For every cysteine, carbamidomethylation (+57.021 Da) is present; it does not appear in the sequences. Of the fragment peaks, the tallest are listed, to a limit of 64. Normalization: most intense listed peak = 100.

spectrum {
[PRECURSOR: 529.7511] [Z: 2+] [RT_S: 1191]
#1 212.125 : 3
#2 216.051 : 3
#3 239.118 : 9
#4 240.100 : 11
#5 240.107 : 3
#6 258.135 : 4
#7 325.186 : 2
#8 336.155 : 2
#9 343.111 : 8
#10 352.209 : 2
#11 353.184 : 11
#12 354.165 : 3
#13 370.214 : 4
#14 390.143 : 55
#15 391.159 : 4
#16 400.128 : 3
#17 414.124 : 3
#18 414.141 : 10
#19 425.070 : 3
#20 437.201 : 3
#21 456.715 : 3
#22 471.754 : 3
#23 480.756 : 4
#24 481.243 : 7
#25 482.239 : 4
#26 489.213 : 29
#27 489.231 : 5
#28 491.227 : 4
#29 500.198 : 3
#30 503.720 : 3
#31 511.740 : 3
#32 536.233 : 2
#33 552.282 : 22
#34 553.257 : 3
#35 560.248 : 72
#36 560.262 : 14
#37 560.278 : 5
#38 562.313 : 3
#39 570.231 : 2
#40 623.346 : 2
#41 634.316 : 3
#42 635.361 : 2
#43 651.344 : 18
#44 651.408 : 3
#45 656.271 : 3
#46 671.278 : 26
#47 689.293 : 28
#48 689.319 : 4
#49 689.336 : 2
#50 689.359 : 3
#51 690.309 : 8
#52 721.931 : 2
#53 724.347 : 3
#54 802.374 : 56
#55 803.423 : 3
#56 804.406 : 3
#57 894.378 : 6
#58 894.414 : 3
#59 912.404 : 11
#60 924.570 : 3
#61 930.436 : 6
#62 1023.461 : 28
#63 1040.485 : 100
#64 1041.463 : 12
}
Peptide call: QQLEAVY[+79.9663]K
P(correct): 99%
Not ruled out: -
Molecular formula: C44H72N11O17P
Precursor error: +2.9 ppm
Intensity explained: 58%
Backbone bonds with an ion: 7 of 7
Peak annotations: {"b2-H2O": 239.118, "b2-NH3": 240.100, "b3-NH3": 353.184, "b3": 370.214, "y2": 390.143, "internal AVY[+79.9663]": 414.141, "y7-H2O^2": 456.715, "precursor-H3PO4^2": 480.756, "b4-H2O": 481.243, "y3": 489.213, "b5-H2O": 552.282, "b5-NH3": 553.257, "y4": 560.248, "b6-H2O": 651.344, "y5-H2O": 671.278, "y5": 689.293, "y6": 802.374, "b7-H2O": 894.378, "b7": 912.404, "y7": 930.436}

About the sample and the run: The biological material was derived from Homo sapiens. Sample conditions: strain: HEK293T; material: cell lysate; extract: TiO2 phosphopeptide enrichment. The protein sample was treated with trypsin for digestion.